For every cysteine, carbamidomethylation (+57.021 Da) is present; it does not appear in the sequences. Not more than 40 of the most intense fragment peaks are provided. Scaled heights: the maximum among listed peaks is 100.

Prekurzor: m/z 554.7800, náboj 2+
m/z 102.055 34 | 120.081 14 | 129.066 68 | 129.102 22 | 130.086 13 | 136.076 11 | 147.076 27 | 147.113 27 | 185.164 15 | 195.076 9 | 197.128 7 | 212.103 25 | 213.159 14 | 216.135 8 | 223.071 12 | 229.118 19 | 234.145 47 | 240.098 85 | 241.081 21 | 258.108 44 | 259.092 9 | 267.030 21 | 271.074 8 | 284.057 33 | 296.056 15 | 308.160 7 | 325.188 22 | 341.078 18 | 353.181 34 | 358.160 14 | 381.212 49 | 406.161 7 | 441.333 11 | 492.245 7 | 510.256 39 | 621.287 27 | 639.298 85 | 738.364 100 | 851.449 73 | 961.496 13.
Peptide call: EQIVEEFSK - firm
Modifications: none
Elemental formula: C49H77N11O18
Theoretical neutral mass: 1107.5448 Da
Precursor mass error: +0.6 ppm
Explained intensity: 74%
Bond coverage: 7 of 8
From protein: Heterogeneous nuclear ribonucleoprotein Q (syncrip, Q6NUZ3)
Position in protein: 257-265
Species: Danio rerio
Observed mass: 1107.545 Da
Peaks accounted for:
102.055: a1
120.081: imm F
129.102: y1-H2O
130.086: y1-NH3
147.113: y1
185.164: internal IV-CO
213.159: internal IV
216.135: y2-H2O
229.118: internal VE
234.145: y2
240.098: b2-H2O
241.081: b2-NH3
258.108: b2
259.092: internal EE
353.181: b3-H2O
358.160: internal VEE
381.212: y3
406.161: internal EEF
492.245: y4-H2O
510.256: y4
621.287: y5-H2O
639.298: y5
738.364: y6
851.449: y7
961.496: y8-H2O

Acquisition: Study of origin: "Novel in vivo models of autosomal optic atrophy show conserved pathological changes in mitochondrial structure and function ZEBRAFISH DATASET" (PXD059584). The sample material stems from Danio rerio. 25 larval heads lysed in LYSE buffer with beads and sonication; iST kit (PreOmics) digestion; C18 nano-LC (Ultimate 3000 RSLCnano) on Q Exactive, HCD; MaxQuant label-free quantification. Digestion: trypsin. MS instrument: Q Exactive. Note that fragments of known charge are reported as if singly charged.